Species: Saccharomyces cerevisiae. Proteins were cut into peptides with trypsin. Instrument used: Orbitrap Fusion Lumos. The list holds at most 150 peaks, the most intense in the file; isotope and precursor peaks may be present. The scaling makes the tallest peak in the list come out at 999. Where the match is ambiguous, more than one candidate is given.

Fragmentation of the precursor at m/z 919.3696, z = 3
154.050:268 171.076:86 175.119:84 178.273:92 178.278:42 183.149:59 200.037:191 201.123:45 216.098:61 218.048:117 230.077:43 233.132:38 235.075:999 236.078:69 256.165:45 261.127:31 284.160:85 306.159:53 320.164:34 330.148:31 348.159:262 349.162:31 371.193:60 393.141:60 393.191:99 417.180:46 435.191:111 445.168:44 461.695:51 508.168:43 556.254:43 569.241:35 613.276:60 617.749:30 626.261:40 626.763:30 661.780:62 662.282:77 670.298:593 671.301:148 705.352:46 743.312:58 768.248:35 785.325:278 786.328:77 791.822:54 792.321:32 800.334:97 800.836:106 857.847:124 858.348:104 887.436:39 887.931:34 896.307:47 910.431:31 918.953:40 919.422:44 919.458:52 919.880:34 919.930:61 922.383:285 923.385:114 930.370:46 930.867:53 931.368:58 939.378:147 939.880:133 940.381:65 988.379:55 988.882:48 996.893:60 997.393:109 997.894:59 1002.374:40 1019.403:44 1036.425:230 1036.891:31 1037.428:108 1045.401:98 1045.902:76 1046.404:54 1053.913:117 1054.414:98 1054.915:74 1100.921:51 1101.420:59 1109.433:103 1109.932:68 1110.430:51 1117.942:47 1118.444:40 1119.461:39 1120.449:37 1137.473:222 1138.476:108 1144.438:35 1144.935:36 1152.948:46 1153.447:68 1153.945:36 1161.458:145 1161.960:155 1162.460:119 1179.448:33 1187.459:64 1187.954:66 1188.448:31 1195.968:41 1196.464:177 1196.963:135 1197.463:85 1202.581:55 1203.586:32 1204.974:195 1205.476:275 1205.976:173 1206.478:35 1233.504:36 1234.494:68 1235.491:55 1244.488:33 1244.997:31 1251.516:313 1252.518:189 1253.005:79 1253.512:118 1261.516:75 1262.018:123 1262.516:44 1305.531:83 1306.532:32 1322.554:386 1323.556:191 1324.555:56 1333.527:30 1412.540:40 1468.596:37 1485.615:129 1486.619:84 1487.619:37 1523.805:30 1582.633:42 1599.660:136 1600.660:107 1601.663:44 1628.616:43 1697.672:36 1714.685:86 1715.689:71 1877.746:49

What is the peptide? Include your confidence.
SM(ox)ISSQNDYDNYANTNHDGGYSMR
Estimated confidence: confident

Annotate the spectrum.
175.119 [y(1)] | 306.159 [y(2)] | 393.191 [y(3)] | 556.254 [y(4)] | 613.276 [y(5)] | 670.298 [y(6)] | 785.325 [y(7)] | 922.383 [y(8)] | 461.695 [y(8)²⁺] | 1036.425 [y(9)] | 1137.473 [y(10)] | 569.241 [y(10)²⁺] | 1251.516 [y(11)] | 626.261 [y(11)²⁺] | 1322.554 [y(12)] | 661.780 [y(12)²⁺] | 1485.615 [y(13)] | 743.312 [y(13)²⁺] | 1599.660 [y(14)] | 800.334 [y(14)²⁺] | 1714.685 [y(15)] | 857.847 [y(15)²⁺] | 1877.746 [y(16)] | 939.378 [y(16)²⁺] | 996.893 [y(17)²⁺] | 1053.913 [y(18)²⁺] | 1117.942 [y(19)²⁺] | 1161.458 [y(20)²⁺] | 1204.974 [y(21)²⁺] | 1261.516 [y(22)²⁺] | 235.075 [b(2)] | 348.159 [b(3)] | 435.191 [b(4)] | 1100.921 [b(20)²⁺] | 1019.403 [y(9)-NH3] | 1119.461 [y(10)-H2O] | 1120.449 [y(10)-NH3] | 1233.504 [y(11)-H2O] | 1234.494 [y(11)-NH3] | 617.749 [y(11)-NH3²⁺] | 1305.531 [y(12)-NH3] | 1468.596 [y(13)-NH3] | 1582.633 [y(14)-NH3] | 791.822 [y(14)-NH3²⁺] | 1697.672 [y(15)-NH3] | 930.370 [y(16)-H2O²⁺] | 988.379 [y(17)-NH3²⁺] | 1045.401 [y(18)-NH3²⁺] | 1109.433 [y(19)-NH3²⁺] | 1152.948 [y(20)-NH3²⁺] | 1195.968 [y(21)-H2O²⁺] | 1196.464 [y(21)-NH3²⁺] | 171.076 [b(2)-CH4SO] | 284.160 [b(3)-CH4SO] | 330.148 [b(3)-H2O] | 371.193 [b(4)-CH4SO] | 417.180 [b(4)-H2O] | 320.164 [a(3)] | 201.123 [internal IS] | 216.098 [internal SQ] | 230.077 [internal ND] | 233.132 [internal M(ox)I-CO] | 261.127 [internal M(ox)I] | 393.141 [internal NDY] | 445.168 [internal SQND] | 508.168 [internal NDYD] | 236.078 [b(2) 13C] | 349.162 [b(3) 13C] | 626.763 [y(11)²⁺ 13C] | 662.282 [y(12)²⁺ 13C] | 671.301 [y(6) 13C] | 786.328 [y(7) 13C] | 792.321 [y(14)-NH3²⁺ 13C] | 800.836 [y(14)²⁺ 13C] | 858.348 [y(15)²⁺ 13C] | 923.385 [y(8) 13C] | 930.867 [y(16)-H2O²⁺ 13C] | 931.368 [y(16)-H2O²⁺ 13C2] | 939.880 [y(16)²⁺ 13C] | 940.381 [y(16)²⁺ 13C2] | 988.882 [y(17)-NH3²⁺ 13C] | 997.393 [y(17)²⁺ 13C] | 997.894 [y(17)²⁺ 13C2] | 1037.428 [y(9) 13C] | 1045.902 [y(18)-NH3²⁺ 13C] | 1046.404 [y(18)-NH3²⁺ 13C2] | 1054.414 [y(18)²⁺ 13C] | 1054.915 [y(18)²⁺ 13C2] | 1101.420 [b(20)²⁺ 13C] | 1109.932 [y(19)-NH3²⁺ 13C] | 1110.430 [y(19)-NH3²⁺ 13C2] | 1118.444 [y(19)²⁺ 13C] | 1138.476 [y(10) 13C] | 1153.447 [y(20)-NH3²⁺ 13C] | 1153.945 [y(20)-NH3²⁺ 13C2] | 1161.960 [y(20)²⁺ 13C] | 1162.460 [y(20)²⁺ 13C2] | 1196.963 [y(21)-NH3²⁺ 13C] | 1197.463 [y(21)-NH3²⁺ 13C2] | 1205.476 [y(21)²⁺ 13C] | 1205.976 [y(21)²⁺ 13C2] | 1206.478 [y(21)²⁺ 13C3] | 1235.491 [y(11)-NH3 13C] | 1252.518 [y(11) 13C] | 1253.512 [y(11) 13C2] | 1262.018 [y(22)²⁺ 13C] | 1262.516 [y(22)²⁺ 13C2] | 1306.532 [y(12)-NH3 13C] | 1323.556 [y(12) 13C] | 1324.555 [y(12) 13C2] | 1486.619 [y(13) 13C] | 1487.619 [y(13) 13C2] | 1600.660 [y(14) 13C] | 1601.663 [y(14) 13C2] | 1715.689 [y(15) 13C]

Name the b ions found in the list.
b2, b3, b4 and b20.